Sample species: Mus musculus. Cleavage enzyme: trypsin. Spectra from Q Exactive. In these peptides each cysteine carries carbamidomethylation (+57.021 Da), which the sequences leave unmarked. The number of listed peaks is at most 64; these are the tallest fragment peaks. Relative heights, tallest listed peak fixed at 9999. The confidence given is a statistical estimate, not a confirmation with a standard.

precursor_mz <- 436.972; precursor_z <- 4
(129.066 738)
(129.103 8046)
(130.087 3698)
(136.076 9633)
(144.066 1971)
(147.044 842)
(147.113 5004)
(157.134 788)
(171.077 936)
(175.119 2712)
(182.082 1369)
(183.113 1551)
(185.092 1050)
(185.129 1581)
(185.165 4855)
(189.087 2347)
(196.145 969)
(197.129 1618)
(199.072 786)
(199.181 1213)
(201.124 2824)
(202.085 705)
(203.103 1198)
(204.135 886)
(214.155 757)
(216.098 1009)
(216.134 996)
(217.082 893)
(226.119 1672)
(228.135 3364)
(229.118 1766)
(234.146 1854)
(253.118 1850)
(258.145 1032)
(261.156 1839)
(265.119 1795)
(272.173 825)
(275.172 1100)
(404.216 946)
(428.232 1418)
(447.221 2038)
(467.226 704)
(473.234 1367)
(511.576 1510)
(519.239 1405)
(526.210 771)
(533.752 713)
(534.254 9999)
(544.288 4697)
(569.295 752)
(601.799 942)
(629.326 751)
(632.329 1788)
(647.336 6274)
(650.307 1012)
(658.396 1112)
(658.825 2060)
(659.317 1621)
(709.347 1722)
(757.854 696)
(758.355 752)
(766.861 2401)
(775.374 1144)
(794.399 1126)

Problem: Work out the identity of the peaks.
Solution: {"147.113": "y1", "234.146": "y2", "569.295": "y5", "544.288": "y9^2", "601.799": "y10^2", "658.825": "y11^2", "709.347": "y12^2", "473.234": "y12^3", "766.861": "y13^2", "511.576": "y13^3", "129.103": "y1-H2O", "130.087": "y1-NH3", "216.134": "y2-H2O", "404.216": "y4-H2O", "203.103": "y4-NH3^2", "650.307": "y11-NH3^2", "757.854": "y13-H2O^2", "758.355": "y13-NH3^2", "185.165": "a2"}

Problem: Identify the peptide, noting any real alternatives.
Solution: VIDTNDHRPQFSTSK (99%)